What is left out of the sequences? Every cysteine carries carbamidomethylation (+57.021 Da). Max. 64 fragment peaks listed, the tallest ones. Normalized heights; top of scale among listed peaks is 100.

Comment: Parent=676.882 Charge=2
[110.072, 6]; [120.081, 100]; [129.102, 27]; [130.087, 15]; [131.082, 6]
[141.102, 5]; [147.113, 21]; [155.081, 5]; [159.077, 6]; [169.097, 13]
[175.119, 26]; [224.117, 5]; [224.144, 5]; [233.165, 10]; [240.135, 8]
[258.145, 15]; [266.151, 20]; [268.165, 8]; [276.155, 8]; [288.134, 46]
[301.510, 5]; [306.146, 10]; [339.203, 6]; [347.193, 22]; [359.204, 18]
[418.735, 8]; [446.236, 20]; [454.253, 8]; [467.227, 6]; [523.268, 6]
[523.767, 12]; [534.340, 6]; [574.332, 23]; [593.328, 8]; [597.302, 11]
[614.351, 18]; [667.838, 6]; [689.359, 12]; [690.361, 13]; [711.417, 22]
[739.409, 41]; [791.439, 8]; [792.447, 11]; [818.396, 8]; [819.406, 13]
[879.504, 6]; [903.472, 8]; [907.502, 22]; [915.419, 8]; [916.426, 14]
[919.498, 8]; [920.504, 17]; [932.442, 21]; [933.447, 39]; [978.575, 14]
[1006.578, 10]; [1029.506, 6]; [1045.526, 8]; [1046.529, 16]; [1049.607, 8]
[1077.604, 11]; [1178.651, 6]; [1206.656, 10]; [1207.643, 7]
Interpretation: LRESGPVPAVAEK
Estimated confidence: confident
Modifications: none
Theoretical neutral mass: 1351.7460 Da
Bonds covered: 6 of 12
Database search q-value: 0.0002
Measured neutral mass: 1351.749 Da
Residues whose order the peaks leave open: L1-V7
Matched peaks: 147.113 = y1; 276.155 = y2; 347.193 = y3; 614.351 = y6; 739.409 = b7; 418.735 = b8++; 907.502 = b9; 454.253 = b9++; 1077.604 = b11; 1206.656 = b12; 129.102 = y1-H2O; 130.087 = y1-NH3; 258.145 = y2-H2O; 711.417 = a7; 879.504 = a9; 1049.607 = a11; 1178.651 = a12; 268.165 = int. VPA; 339.203 = int. PAVA

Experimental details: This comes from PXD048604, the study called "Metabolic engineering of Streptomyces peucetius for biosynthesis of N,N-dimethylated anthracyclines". The material is from Streptomyces peucetius subsp. caesius. Cleaved with trypsin. Mass spectrometer Q Exactive HF, fragmentation HCD.